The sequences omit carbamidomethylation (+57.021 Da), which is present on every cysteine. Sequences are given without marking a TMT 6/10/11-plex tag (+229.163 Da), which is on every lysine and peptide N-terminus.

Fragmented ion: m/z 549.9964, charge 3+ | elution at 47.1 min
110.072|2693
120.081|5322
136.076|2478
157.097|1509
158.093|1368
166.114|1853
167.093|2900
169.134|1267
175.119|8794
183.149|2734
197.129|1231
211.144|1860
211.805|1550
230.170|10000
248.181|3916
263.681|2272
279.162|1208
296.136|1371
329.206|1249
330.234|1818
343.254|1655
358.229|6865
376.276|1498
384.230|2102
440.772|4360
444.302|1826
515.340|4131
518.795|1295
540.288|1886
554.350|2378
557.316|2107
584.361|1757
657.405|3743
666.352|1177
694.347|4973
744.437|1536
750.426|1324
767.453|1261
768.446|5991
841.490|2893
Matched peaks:
  158.093 y1-NH3
  166.114 y2^2
  175.119 y1
  230.170 cleaved tag
  279.162 y4^2
  330.234 a1
  358.229 b1
  384.230 y6^2
  440.772 y7^2
  540.288 y4-NH3
  554.350 b3
  557.316 y4
  767.453 y6
  768.446 b5
Candidate: QPVVDLPLPERR 99%
Calculated mass: 1646.9671 Da; Share of listed intensity explained: 46%; Cleavages seen: 7 of 11; Protein match: Branched-chain amino-acid ABC transport system periplasmic binding protein (SEA0029, Q935X0); Species: Synechococcus elongatus; Order not fixed by the main ion series: P2-V3, V4-D5, P7-L8, P9-E10

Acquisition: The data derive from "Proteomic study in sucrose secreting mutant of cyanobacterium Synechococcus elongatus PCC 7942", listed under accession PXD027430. Sample origin: Synechococcus elongatus PCC 7942 = FACHB-805. Conditions of this sample: strain: PCC 7942. Digestion was done with trypsin. Instrument | Q Exactive HF.